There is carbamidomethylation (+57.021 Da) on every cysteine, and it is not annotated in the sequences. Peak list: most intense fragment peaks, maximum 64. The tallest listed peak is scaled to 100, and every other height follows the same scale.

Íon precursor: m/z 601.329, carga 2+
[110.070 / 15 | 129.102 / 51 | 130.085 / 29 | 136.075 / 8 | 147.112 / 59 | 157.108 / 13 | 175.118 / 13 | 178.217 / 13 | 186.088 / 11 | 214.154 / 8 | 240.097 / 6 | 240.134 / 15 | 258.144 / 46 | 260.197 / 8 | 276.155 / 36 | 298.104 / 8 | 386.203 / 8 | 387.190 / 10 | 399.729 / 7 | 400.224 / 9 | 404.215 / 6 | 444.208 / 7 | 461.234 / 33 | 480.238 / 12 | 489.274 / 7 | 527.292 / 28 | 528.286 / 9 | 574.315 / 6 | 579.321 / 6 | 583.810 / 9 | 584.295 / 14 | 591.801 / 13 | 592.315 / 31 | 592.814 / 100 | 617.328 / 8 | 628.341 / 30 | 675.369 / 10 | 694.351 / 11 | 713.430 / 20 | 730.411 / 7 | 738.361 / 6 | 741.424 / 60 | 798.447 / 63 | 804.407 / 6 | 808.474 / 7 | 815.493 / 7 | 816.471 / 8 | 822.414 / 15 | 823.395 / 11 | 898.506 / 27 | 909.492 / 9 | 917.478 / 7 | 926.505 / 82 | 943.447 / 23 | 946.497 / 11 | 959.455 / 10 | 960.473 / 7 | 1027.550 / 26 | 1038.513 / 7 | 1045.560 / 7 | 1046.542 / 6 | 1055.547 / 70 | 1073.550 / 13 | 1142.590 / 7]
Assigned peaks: 592.814 (precursor-NH3++) | 926.505 (b8+) | 1055.547 (b9+) | 798.447 (b7+) | 741.424 (b6+) | 147.112 (y1+) | 129.102 (y1-H2O+) | 258.144 (y2-H2O+) | 276.155 (y2+) | 461.234 (y4+) | 592.315 (precursor-H2O++) | 628.341 (b5+) | 130.085 (y1-NH3+) | 527.292 (b4+) | 898.506 (a8+) | 1027.550 (y9-H2O+) | 713.430 (a6+) | 186.088 (internal GQ) | 675.369 (y6+) | 387.190 (y3-NH3+) | 909.492 (b8-NH3+) | 528.286 (b9++) | 386.203 (y3-H2O+) | 1038.513 (b9-NH3+) | 444.208 (y4-NH3+) | 917.478 (y8+) | 399.729 (b7++) | 1045.560 (y9+) | 574.315 (y5+) | 804.407 (y7+) | 404.215 (y3+)
What it could be:
- RQLETLGQEK (99%)
PTMs: none | Matched intensity: 73% | Backbone bonds with an ion: 9 of 9 | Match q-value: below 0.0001 | Protein: Keratin, type II cytoskeletal 8 (KRT8, P05787) | Protein's organism: Homo sapiens | Precursor neutral mass: 1200.643 Da | Order not shown by the fragments: none

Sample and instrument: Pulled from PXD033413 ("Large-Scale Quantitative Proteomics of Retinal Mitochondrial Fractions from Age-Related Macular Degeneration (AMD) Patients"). organism=Homo sapiens. The proteins had been digested by trypsin. MS/MS acquired on Orbitrap Fusion Lumos.